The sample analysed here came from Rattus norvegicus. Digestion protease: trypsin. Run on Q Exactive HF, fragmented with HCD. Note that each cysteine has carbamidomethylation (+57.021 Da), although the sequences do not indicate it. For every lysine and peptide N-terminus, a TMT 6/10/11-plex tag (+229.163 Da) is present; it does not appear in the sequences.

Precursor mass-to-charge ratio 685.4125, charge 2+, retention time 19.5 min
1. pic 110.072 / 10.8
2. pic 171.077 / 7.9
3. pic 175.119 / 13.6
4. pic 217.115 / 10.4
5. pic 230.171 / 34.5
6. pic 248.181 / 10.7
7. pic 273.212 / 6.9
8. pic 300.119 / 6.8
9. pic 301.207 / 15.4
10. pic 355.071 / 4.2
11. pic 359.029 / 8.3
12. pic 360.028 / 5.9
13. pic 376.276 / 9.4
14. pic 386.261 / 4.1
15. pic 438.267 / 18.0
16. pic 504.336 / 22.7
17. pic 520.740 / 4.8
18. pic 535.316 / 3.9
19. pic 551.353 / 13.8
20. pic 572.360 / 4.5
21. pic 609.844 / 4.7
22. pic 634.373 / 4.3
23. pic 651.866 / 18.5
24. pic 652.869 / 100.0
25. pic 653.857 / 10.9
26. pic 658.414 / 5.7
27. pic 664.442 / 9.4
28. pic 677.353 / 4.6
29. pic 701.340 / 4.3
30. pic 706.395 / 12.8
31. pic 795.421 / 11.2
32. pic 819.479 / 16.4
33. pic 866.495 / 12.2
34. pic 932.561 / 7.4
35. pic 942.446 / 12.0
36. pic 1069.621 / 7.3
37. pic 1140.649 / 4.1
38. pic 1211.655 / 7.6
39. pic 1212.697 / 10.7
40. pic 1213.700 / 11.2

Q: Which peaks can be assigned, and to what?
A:
110.072	imm(H)
230.171	intact tag
273.212	a1
301.207	b1
376.276	y1
438.267	b2
504.336	y2
535.316	y7 2+
551.353	b3
664.442	b4
706.395	y4
819.479	y5
866.495	b6
932.561	y6
1069.621	y7

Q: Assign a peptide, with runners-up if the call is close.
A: AHIISDQK, probability 0.99

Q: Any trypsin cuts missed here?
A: It has none.

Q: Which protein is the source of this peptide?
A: Cullin-4B (Cul4b, A6JMK5), residues 392 to 399.

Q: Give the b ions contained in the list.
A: b1, b2, b3, b4 and b6.

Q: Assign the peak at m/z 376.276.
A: The signal at m/z 376.276 corresponds to y1, namely the last residue (K), charge 1+.